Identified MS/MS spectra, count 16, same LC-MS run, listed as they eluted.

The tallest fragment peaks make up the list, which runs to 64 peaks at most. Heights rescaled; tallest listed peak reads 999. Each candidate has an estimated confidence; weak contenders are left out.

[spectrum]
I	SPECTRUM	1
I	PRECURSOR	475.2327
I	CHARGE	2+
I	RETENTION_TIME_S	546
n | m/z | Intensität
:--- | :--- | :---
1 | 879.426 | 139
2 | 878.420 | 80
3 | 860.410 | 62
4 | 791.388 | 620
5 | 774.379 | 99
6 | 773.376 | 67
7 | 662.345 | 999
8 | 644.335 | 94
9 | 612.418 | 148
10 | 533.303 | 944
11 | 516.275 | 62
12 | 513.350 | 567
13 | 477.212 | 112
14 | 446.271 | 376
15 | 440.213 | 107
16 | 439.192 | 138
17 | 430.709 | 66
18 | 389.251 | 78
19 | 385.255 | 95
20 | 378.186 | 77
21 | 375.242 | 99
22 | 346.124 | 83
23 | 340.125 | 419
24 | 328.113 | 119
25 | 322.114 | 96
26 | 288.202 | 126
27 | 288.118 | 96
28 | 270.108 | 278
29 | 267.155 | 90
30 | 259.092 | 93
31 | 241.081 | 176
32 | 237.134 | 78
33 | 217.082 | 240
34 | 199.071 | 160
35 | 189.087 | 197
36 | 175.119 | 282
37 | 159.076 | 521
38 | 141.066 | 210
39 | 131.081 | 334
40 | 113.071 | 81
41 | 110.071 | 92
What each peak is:
175.119,y1+ +R
288.202,y2+ +I
389.251,y3+ +T
446.271,y4+ +G
533.303,y5+ +S
267.155,y5++
662.345,y6+ +E
791.388,y7+ +E
878.420,y8+ +S
159.076,b2+ +AS
288.118,b3+ +E
516.275,y5-NH3+
644.335,y6-H2O+
773.376,y7-H2O+
860.410,y8-H2O+
430.709,y8-H2O++
141.066,b2-H2O+
270.108,b3-H2O+
131.081,a2+
189.087,SE-CO internal
199.071,SE-H2O internal
217.082,SE internal
241.081,EE-H2O internal
259.092,EE internal
328.113,SEE-H2O internal
346.124,SEE internal
Suggested sequence: ASEESGTIR
ID confidence: secure, 99%

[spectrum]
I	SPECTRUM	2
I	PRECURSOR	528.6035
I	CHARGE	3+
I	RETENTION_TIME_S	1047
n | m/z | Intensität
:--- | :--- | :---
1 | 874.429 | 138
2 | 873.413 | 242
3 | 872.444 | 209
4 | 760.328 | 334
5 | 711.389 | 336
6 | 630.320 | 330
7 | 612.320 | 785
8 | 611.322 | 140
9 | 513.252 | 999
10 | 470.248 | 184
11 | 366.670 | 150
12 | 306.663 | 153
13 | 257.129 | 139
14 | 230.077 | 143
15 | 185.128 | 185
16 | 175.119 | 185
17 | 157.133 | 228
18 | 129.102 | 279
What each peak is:
175.119,y1+ +R
513.252,y5+
257.129,y5++
612.320,y6+ +V
306.663,y6++
711.389,y7+ +V
760.328,b6+
873.413,b7+ +I
Suggested sequence: DQKC[Carbamidomethyl]DLIVVGSHGR
ID confidence: probable, 90%

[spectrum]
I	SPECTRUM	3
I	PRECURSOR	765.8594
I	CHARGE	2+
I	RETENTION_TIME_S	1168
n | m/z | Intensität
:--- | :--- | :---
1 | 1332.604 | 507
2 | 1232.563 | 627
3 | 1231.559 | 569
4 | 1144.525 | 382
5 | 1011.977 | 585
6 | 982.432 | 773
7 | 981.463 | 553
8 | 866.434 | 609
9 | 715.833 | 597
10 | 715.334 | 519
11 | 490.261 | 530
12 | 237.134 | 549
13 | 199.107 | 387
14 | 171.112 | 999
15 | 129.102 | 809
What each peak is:
490.261,y4+
866.434,y7+ +YNV
981.463,y8+ +D
1144.525,y9+ +Y
1231.559,y10+ +S
1332.604,y11+ +T
715.334,y12++ +P
199.107,b2+ +TP
171.112,a2+
715.833,y12++ isotope
1232.563,y10+ isotope
Suggested sequence: TPTSYDYNVDVTR
ID confidence: secure, 99%

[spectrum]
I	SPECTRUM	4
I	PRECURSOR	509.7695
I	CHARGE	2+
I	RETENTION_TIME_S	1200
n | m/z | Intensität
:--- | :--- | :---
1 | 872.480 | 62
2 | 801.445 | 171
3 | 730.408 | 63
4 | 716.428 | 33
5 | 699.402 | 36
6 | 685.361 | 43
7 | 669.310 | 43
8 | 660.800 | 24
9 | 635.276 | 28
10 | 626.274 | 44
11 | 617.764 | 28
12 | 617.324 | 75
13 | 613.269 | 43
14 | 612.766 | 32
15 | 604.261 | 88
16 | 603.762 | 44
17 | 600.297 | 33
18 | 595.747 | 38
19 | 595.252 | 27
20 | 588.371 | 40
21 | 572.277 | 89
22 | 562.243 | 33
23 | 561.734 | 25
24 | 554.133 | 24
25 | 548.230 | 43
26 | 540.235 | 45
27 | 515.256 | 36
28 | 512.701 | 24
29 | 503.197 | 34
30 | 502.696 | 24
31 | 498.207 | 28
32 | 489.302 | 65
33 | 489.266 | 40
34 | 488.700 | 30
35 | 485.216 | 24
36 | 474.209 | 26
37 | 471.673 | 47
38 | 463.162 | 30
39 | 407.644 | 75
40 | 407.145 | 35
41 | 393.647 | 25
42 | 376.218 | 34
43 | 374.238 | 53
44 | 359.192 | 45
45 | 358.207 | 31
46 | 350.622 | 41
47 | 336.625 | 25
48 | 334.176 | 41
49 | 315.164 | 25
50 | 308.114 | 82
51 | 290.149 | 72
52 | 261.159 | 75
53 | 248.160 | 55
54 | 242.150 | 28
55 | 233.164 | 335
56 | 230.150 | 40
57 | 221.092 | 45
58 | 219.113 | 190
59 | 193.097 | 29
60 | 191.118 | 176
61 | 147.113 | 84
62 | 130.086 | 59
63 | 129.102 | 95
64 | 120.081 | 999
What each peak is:
515.256,y4+
572.277,y5+ +G
685.361,y6+ +I
221.092,b2+ +GY
334.176,b3+ +L
193.097,a2+
Suggested sequence: GYLIGPENR
ID confidence: probable, 90%

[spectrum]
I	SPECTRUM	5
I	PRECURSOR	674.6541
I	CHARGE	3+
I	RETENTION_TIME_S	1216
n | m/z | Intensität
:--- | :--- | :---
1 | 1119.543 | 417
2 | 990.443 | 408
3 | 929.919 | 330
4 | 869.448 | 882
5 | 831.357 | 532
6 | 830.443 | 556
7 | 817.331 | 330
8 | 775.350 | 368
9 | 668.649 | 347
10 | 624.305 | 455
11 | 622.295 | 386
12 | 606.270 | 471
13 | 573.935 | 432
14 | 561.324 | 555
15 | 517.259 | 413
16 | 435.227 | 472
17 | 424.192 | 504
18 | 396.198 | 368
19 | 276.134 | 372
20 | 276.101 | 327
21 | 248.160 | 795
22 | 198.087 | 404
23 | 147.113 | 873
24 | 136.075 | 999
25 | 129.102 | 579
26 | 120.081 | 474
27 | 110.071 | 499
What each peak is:
147.113,y1+ +K
248.160,y2+ +T
561.324,y5+ +AEL
869.448,y8+ +GNH
435.227,y8++
1119.543,y10+ +SY
624.305,y11++ +Q
424.192,b5+
775.350,b8+ +GFF
990.443,b10+ +QS
831.357,b16++
129.102,y1-H2O+
198.087,b3-H2O+
396.198,a5+
668.649,prec-H2O+++
276.134,FQ internal
110.071,imm(H)
120.081,imm(F)
136.075,imm(Y)
Suggested sequence: GTGAHGFFQSYGNHAELTK
ID confidence: secure, 99%

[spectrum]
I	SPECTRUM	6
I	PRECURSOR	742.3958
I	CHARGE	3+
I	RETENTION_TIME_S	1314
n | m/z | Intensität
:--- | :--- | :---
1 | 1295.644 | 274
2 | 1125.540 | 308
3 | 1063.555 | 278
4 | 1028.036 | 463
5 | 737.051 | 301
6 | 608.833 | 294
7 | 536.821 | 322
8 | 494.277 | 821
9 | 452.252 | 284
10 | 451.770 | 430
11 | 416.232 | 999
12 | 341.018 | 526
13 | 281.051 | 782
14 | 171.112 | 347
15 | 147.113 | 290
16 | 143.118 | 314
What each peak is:
147.113,y1+ +K
452.252,y4+ +ASF
1125.540,y10+
1295.644,y12+ +GI
1028.036,y20++
1063.555,y21++ +A
171.112,b2+ +VA
416.232,b9++
494.277,b11++ +VG
143.118,a2+
Suggested sequence: VAGGRPVHGVGIDENITTASFK
ID confidence: probable, 90%

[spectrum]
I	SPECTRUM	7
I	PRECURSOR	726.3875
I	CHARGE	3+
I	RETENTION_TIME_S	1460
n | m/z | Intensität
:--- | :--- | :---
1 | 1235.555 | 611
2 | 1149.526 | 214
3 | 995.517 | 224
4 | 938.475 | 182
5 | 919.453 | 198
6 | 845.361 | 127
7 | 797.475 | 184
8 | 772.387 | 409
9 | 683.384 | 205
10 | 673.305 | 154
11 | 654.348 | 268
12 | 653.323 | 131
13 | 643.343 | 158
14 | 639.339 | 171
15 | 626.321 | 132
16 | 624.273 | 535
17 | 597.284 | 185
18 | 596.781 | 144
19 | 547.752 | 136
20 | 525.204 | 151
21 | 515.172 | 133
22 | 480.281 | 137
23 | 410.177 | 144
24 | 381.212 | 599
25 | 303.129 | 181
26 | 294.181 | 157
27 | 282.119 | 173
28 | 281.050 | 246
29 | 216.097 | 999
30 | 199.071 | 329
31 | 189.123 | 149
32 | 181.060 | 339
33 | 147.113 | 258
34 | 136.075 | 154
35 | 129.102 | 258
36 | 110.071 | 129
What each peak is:
189.123,y2+ +IG
282.119,b3+ +SGH
410.177,b4+ +Q
525.204,b5+ +D
624.273,b6+ +V
596.781,b11++
653.323,b12++ +I
938.475,b17++
110.071,imm(H)
597.284,b11++ isotope
Suggested sequence: SGHQDVPKEDVIIEKAEIIG
ID confidence: probable, 90%
Looks chimeric with: SQSDNFEYVSFK [z=2] - y1+ 147.113, b2+ 216.097, y2+ 294.181, b3+ 303.129, y3+ 381.212, y4+ 480.281, y5+ 643.343, y6+ 772.387, y7+ 919.453, y10+ 1235.555

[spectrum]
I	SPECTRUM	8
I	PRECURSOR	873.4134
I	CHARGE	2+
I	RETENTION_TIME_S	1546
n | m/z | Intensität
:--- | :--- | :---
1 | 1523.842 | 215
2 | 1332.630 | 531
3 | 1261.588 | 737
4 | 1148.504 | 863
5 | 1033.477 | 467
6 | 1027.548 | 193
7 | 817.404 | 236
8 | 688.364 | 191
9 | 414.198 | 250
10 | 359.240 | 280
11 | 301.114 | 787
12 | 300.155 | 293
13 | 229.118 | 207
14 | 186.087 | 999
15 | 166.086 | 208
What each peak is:
359.240,y3+ +LAR
688.364,y6+ +VDD
817.404,y7+ +E
1033.477,y9+ +SE
1148.504,y10+ +D
1261.588,y11+ +L
1332.630,y12+ +A
186.087,b2+ +NA
301.114,b3+ +D
414.198,b4+ +L
229.118,DL internal
300.155,ADL internal
Suggested sequence: NADLALDSEEVDDLAR
ID confidence: probable, 95%
Could also be: NADLALDSEDVEDLAR (outside chance, 5%)
The fragments do not clearly separate these candidates.

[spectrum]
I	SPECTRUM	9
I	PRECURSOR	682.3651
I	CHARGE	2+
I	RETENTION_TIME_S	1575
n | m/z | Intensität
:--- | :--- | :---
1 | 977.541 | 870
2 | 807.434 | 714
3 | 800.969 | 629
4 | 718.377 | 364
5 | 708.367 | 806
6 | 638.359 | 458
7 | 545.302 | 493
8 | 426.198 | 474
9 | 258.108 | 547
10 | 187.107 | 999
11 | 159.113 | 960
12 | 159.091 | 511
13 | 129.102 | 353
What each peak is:
545.302,y5+
708.367,y6+ +Y
807.434,y7+ +V
977.541,y9+ +GI
187.107,b2+ +SV
426.198,b5-H2O+
159.113,a2+
258.108,AEG internal
Suggested sequence: SVAEGIVYGALER
ID confidence: probable, 90%

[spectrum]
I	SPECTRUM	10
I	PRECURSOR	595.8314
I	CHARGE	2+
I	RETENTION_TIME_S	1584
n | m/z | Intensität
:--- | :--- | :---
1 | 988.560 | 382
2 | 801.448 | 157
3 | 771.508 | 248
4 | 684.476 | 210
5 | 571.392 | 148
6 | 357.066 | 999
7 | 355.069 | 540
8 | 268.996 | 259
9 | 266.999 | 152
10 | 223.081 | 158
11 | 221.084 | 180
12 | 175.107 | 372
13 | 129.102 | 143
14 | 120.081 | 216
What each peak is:
571.392,y5+
684.476,y6+ +I
771.508,y7+ +S
988.560,y9+ +GC[Carbamidomethyl]
175.107,a2+
Suggested sequence: TTGC[Carbamidomethyl]SIGLLIR
ID confidence: probable, 90%

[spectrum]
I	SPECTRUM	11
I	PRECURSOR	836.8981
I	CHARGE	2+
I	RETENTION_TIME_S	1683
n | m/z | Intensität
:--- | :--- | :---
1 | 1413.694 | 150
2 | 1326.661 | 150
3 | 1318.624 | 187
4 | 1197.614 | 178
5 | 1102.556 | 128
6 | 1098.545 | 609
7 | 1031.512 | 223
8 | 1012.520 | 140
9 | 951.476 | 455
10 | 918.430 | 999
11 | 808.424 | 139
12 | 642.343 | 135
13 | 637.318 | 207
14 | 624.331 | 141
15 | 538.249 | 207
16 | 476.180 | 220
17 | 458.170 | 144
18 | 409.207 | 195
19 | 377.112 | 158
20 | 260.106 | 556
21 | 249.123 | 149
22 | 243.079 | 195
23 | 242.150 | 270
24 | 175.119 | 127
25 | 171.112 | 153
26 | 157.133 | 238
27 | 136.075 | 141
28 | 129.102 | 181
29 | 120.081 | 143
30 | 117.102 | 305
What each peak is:
409.207,y3+ +FDK
538.249,y4+ +E
637.318,y5+ +V
951.476,y9+
1098.545,y10+ +F
1197.614,y11+ +V
1326.661,y12+ +E
1413.694,y13+ +S
260.106,b2+ +VC[Carbamidomethyl]
476.180,b4+ +SE
129.102,y1-H2O+
458.170,b4-H2O+
171.112,AV internal
377.112,C[Carbamidomethyl]SE internal
120.081,imm(F)
Suggested sequence: VC[Carbamidomethyl]SEVFGSAVVEFDK
ID confidence: secure, 99%

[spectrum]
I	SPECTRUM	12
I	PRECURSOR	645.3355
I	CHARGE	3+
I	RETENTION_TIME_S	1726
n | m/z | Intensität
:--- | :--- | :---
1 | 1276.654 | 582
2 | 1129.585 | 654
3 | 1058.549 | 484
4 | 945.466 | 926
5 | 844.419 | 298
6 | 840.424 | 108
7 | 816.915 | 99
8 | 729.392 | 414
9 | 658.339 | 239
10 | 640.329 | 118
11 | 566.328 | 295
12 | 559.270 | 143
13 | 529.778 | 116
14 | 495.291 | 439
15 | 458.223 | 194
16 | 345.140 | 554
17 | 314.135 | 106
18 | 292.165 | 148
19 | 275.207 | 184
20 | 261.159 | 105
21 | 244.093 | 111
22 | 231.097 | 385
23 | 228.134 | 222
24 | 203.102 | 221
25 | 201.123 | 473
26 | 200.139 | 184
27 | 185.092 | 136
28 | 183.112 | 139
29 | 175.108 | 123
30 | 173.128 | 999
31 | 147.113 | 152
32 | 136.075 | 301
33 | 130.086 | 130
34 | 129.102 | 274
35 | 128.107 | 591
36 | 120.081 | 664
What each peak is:
147.113,y1+ +K
275.207,y2+ +K
495.291,y4+ +GY
566.328,y5+ +A
729.392,y6+ +Y
844.419,y7+ +D
945.466,y8+ +T
1058.549,y9+ +L
529.778,y9++
1129.585,y10+ +A
1276.654,y11+ +F
816.915,y14++ +ENL
201.123,b2+ +VT
658.339,b6+
129.102,y1-H2O+
130.086,y1-NH3+
183.112,b2-H2O+
640.329,b6-H2O+
173.128,a2+
175.108,TT-CO internal
185.092,TT-H2O internal
200.139,NL-CO internal
203.102,TT internal
228.134,NL internal
231.097,TE internal
244.093,EN internal
261.159,LF internal
292.165,YK internal
345.140,TEN internal
458.223,TENL internal
120.081,imm(F)
136.075,imm(Y)
Suggested sequence: VTTENLFALTDYAGYKK
ID confidence: secure, 99%

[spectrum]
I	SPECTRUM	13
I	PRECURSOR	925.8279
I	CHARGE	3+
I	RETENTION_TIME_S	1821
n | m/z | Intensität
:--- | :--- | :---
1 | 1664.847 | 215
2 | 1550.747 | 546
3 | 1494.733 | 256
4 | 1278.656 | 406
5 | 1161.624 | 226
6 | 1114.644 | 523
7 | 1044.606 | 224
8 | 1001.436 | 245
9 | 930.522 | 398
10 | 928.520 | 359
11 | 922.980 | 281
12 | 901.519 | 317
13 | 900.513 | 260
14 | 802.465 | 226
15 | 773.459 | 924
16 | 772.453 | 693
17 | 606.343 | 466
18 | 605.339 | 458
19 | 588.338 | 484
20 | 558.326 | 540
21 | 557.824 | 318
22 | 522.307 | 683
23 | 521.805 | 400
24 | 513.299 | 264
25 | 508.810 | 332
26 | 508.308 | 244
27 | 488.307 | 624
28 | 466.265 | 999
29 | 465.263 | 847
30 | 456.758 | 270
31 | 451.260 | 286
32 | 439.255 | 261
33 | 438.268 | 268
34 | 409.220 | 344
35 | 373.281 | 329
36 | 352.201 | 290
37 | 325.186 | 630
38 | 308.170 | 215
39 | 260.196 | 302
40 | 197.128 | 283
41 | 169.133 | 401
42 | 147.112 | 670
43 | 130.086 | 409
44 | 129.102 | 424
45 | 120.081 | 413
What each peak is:
147.112,y1+ +K
260.196,y2+ +I
373.281,y3+ +L
488.307,y4+ +D
772.453,y7+ +GQV
900.513,y8+ +Q
1161.624,y10+ +NF
308.170,b3+ +LGH
409.220,b4+ +T
605.339,b6+ +PV
465.263,b9++ +PVQ
521.805,b10++ +L
129.102,y1-H2O+
130.086,y1-NH3+
325.186,PVQ internal
438.268,PVQL internal
120.081,imm(F)
Suggested sequence: LGHTPVPVQLAIGSEDNFQGQVDLIK
ID confidence: probable, 90%

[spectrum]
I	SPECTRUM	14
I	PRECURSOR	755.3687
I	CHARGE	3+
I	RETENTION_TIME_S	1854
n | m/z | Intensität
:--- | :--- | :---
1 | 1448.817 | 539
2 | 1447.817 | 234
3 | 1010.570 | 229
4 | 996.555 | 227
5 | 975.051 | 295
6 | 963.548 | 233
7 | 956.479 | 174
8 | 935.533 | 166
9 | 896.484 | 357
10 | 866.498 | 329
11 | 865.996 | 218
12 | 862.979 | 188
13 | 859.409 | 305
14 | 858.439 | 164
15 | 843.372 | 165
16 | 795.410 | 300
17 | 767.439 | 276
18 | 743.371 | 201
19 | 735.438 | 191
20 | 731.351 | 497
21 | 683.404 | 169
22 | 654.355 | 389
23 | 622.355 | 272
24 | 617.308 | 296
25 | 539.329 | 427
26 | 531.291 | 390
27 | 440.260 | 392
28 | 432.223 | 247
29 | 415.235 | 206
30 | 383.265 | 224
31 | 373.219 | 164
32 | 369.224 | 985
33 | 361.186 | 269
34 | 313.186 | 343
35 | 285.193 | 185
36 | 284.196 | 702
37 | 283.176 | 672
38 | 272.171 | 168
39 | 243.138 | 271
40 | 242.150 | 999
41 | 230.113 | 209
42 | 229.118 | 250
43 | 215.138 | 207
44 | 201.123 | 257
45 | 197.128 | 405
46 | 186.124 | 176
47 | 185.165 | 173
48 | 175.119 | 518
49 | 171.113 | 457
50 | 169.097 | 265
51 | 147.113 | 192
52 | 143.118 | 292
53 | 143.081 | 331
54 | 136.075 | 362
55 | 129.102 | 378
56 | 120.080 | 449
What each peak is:
175.119,y1+ +R
373.219,y3+ +PT
617.308,y5+ +PM[Oxidation]
731.351,y6+ +N
859.409,y7+ +Q
171.113,b2+ +AV
284.196,b3+ +I
383.265,b4+ +V
683.404,b7+ +ATQ
795.410,y7-CH4SO+
143.118,a2+
Suggested sequence: AVIVATQMMESMIQNPM[Oxidation]PTR
ID confidence: probable, 90%
Looks chimeric with: AAVAFAPGKPLEIVEIDVAPPR [z=3] - b2+ 143.081, b3+ 242.150, y2+ 272.171, b4+ 313.186, y3+ 369.224, y4+ 440.260, b6+ 531.291, y5+ 539.329, y6+ 654.355, y7+ 767.439, y8+ 896.484, y13+ 1447.817

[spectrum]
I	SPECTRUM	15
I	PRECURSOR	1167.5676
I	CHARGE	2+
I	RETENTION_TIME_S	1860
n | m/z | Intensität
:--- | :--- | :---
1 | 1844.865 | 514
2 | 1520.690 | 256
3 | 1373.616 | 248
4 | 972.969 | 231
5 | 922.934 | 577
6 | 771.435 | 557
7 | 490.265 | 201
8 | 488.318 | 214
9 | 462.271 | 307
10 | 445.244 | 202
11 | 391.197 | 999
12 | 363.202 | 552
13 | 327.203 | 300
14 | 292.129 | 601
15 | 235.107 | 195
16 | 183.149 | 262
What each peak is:
488.318,y4+
771.435,y7+ +PAD
1373.616,y12+
1520.690,y13+ +F
1844.865,y16+ +PIN
922.934,y16++
235.107,b2+ +AY
292.129,b3+ +G
391.197,b4+ +V
490.265,b5+ +V
363.202,a4+
462.271,a5+
Suggested sequence: AYGVVPINFEQDDDPADSIIR
ID confidence: probable, 90%

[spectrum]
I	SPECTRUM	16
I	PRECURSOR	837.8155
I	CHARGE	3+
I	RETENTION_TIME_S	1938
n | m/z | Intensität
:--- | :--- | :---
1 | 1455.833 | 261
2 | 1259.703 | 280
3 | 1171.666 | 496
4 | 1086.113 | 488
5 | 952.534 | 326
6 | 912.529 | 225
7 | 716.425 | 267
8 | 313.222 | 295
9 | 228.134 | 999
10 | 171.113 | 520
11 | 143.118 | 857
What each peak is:
716.425,y8+
1259.703,y13+
952.534,y19++
1086.113,y22++ +GPL
171.113,b2+ +AV
228.134,b3+ +G
143.118,a2+
Suggested sequence: AVGLGPLPTLHPVPGFELGIASAGIK
ID confidence: probable, 90%

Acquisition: Metaproteomic analysis of biological traces recovered from historical garments to identify proteins from humans, microbes and other organisms. Thirteen textile samples were analysed. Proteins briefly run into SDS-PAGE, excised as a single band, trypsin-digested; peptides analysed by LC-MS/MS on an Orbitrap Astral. The sample: material: biological traces on historical clothing; extract: SDS-PAGE single band, trypsin digest. Cleavage enzyme: trypsin. Run on Orbitrap Astral.